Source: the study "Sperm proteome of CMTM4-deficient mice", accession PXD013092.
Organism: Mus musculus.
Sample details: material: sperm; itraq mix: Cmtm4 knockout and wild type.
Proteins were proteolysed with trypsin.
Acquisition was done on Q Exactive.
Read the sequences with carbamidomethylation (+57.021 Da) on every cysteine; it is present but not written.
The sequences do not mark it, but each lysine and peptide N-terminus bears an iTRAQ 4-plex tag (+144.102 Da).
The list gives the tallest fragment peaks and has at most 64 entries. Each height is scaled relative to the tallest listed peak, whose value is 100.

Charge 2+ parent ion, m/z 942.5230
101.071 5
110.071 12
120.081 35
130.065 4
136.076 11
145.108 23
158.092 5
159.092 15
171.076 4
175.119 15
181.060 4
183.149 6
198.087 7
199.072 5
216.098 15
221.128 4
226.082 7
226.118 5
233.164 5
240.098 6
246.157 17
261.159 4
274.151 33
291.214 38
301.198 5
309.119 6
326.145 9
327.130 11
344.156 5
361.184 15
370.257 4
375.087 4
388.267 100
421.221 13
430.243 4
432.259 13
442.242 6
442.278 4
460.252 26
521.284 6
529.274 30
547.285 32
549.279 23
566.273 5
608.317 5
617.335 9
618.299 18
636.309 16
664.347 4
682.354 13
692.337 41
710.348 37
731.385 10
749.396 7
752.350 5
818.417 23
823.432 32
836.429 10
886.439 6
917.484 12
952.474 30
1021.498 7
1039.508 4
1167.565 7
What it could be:
1) EFQSLSVFIDSVPK | confident, 99%
Modifications: only the fixed ones
Elemental formula: C82[13C]6H138N18[15N]2O25
Theoretical neutral mass: 1883.0284 Da
Intensity explained: 44%
Backbone bonds with an ion: 8 of 13
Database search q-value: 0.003
Source protein: Enkurin (Enkur, Q6SP97)
Location: 210-223
Neutral mass: 1883.031 Da
Assignments:
101.071 5 imm Q
110.071 12 ?
120.081 35 imm F
130.065 4 ?
136.076 11 ?
145.108 23 tag ion
158.092 5 ?
159.092 15 ?
171.076 4 ?
175.119 15 ?
181.060 4 ?
183.149 6 ?
198.087 7 ?
199.072 5 ?
216.098 15 ?
221.128 4 ?
226.082 7 ?
226.118 5 ?
233.164 5 ?
240.098 6 ?
246.157 17 a1+
261.159 4 ?
274.151 33 b1+
291.214 38 y1+
301.198 5 ?
309.119 6 ?
326.145 9 ?
327.130 11 ?
344.156 5 ?
361.184 15 ?
370.257 4 y2-H2O+
375.087 4 ?
388.267 100 y2+
421.221 13 b2+
430.243 4 ?
432.259 13 ?
442.242 6 ?
442.278 4 ?
460.252 26 ?
521.284 6 a3+
529.274 30 ?
547.285 32 ?
549.279 23 b3+
566.273 5 ?
608.317 5 a4+
617.335 9 ?
618.299 18 b4-H2O+
636.309 16 b4+
664.347 4 ?
682.354 13 ?
692.337 41 ?
710.348 37 ?
731.385 10 b5-H2O+
749.396 7 b5+
752.350 5 ?
818.417 23 b6-H2O+
823.432 32 ?
836.429 10 b6+
886.439 6 ?
917.484 12 b7-H2O+
952.474 30 ?
1021.498 7 ?
1039.508 4 ?
1167.565 7 ?